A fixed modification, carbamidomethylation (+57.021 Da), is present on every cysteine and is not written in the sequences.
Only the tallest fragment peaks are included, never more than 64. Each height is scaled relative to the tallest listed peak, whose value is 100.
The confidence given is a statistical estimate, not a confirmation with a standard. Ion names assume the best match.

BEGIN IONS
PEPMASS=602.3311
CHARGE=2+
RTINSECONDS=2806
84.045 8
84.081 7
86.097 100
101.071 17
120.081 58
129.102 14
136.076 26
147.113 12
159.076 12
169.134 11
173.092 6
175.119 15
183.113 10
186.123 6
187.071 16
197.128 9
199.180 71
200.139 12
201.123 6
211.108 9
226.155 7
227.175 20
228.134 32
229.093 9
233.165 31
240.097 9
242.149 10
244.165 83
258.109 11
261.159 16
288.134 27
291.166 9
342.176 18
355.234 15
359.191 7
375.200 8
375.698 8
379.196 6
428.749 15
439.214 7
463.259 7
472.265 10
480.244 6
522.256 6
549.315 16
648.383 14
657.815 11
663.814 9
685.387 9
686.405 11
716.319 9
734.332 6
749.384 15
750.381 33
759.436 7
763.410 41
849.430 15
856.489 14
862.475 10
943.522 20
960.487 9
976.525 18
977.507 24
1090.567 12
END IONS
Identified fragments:
ion	m/z
y1+ +K	147.113
y2+ +P	244.165
y3+ +D	359.191
y4+ +Y	522.256
y7+ +VDL	849.430
y9+ +IQ	1090.567
b2+ +LI	227.175
b3+ +Q	355.234
y1-H2O+	129.102
y2-H2O+	226.155
y8-H2O++	480.244
a2+	199.180
Imm-Q-NH3	84.045
Imm-K-NH3	84.081
Imm-L/I	86.097
Imm-Q	101.071
Imm-Y	136.076
Likeliest peptide: LIQVDLYDPK, 90%
Mods: none
Elemental formula: C56H90N12O17
Precursor error: -5.8 ppm
Explained intensity: 39%
Bond coverage: 7 of 9
Protein's organism: Psylliodes chrysocephalus
Probably co-isolated: INNVDVFNLR, charge 2, m/z 602.33; its peaks: y1+ 175.119, b2+ 228.134, b3+ 342.176, y4+ 549.315, y5+ 648.383, y6+ 763.410, y7+ 862.475, y8+ 976.525

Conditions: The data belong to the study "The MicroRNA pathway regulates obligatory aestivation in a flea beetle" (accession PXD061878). Sample organism: Psylliodes chrysocephalus. Recorded for this sample: material: whole body, adult females (pool of 4). Protease for the digest: trypsin. Precursors were fragmented using HCD; instrument: Q Exactive.